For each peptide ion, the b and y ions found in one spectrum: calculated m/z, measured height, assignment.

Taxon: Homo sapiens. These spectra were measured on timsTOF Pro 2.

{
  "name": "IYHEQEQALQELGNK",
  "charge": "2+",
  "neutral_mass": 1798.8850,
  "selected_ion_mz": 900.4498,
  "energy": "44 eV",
  "mass": [318.177, 414.214, 431.261, 560.304, 800.357, 928.416, 999.453, 1369.638, 1386.686],
  "h": [83, 44, 67, 100, 68, 91, 53, 46, 69],
  "ion": ["y3", "b3", "y4", "y5", "b6", "b7", "b8", "b11", "y12"]
}

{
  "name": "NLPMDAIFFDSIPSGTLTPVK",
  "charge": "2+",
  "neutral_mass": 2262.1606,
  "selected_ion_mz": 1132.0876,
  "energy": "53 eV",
  "mass": [343.234, 557.366, 642.292, 755.376, 899.520, 1012.604, 1099.636, 1214.663, 1364.656, 1508.800],
  "h": [100, 100, 62, 13, 81, 36, 66, 62, 13, 57],
  "ion": ["y3", "y5", "b6", "b7", "y9", "y10", "y11", "y12", "b12", "y14"]
}

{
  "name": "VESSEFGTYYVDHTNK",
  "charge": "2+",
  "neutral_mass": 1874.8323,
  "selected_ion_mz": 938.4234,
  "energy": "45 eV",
  "mass": [403.182, 499.262, 614.289, 679.293, 713.358, 876.421, 1140.532, 1163.489, 1197.553],
  "h": [82, 54, 85, 32, 47, 34, 46, 42, 100],
  "ion": ["b4", "y4", "y5", "b6", "y6", "y7", "y9", "b10", "y10"]
}

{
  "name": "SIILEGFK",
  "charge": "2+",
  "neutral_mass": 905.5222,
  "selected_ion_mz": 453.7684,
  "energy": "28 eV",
  "mass": [351.203, 480.245, 593.329, 613.356, 706.413],
  "h": [65, 100, 51, 46, 71],
  "ion": ["y3", "y4", "y5", "b6", "y6"]
}

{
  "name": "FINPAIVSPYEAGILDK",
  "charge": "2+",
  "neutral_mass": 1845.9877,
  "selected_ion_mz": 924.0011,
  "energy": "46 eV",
  "mass": [375.203, 375.224, 472.255, 488.308, 543.293, 545.329, 616.366, 656.377, 745.409, 755.445, 842.477, 908.472, 1005.525, 1092.557, 1191.626, 1304.710, 1375.747, 1472.800, 1586.842],
  "h": [43, 76, 69, 58, 67, 43, 100, 47, 40, 41, 19, 5, 63, 38, 46, 40, 5, 22, 41],
  "ion": ["b3", "y3", "b4", "y4", "b5", "y5", "y6", "b6", "y7", "b7", "b8", "y8", "y9", "y10", "y11", "y12", "y13", "y14", "y15"]
}

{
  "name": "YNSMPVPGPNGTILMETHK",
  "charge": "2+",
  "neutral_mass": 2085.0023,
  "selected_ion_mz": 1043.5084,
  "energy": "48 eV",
  "mass": [365.146, 496.186, 692.307, 758.387, 871.471, 1394.710, 1590.831],
  "h": [98, 98, 52, 31, 50, 100, 29],
  "ion": ["b3", "b4", "b6", "y6", "y7", "y13", "y15"]
}

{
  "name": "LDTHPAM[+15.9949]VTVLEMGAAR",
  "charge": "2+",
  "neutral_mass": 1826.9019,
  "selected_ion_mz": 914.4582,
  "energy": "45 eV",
  "mass": [467.225, 505.255, 564.278, 635.315, 747.382, 846.450, 947.498, 1194.619, 1454.702],
  "h": [54, 70, 92, 84, 78, 47, 23, 15, 100],
  "ion": ["b4", "y5", "b5", "b6", "y7", "y8", "y9", "b11", "b13"]
}

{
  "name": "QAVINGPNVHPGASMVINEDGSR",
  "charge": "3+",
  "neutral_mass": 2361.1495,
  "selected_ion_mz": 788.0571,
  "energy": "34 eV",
  "mass": [299.171, 319.172, 412.255, 434.199, 666.814, 677.285, 735.344, 790.369, 889.437, 890.426, 918.937, 975.958, 1032.500, 1082.034, 1117.553, 1235.568, 1332.621],
  "h": [44, 33, 61, 49, 48, 40, 44, 47, 23, 44, 42, 44, 100, 48, 44, 15, 44],
  "ion": ["b3", "y3", "b4", "y4", "y13++", "y6", "y14++", "y7", "y8", "y17++", "y18++", "y19++", "y20++", "y21++", "y22++", "y12", "y13"]
}